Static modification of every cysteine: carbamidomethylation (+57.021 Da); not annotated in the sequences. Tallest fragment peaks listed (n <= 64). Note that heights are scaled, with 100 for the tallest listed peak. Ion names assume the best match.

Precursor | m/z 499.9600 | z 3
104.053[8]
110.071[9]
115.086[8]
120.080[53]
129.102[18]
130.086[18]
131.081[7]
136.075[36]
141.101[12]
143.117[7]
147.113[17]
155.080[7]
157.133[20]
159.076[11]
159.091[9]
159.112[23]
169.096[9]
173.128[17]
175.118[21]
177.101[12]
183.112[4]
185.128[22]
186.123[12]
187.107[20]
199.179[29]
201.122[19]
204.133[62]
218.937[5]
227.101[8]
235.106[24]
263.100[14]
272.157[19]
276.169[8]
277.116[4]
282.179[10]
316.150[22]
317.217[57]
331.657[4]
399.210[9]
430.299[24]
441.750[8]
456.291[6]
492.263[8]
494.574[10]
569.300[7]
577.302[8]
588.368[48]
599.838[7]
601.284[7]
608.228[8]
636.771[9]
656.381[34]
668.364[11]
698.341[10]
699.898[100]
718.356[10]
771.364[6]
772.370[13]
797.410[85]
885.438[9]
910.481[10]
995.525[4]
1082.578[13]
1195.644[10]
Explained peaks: -
Best hit: none found
Measured neutral mass: 1496.858 Da

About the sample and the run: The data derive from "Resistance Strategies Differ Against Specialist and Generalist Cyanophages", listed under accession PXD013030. The sample: organism: Synechococcus; treatment: cyanophage infection. The proteins were cleaved with trypsin. Spectra from Q Exactive, fragmentation method HCD.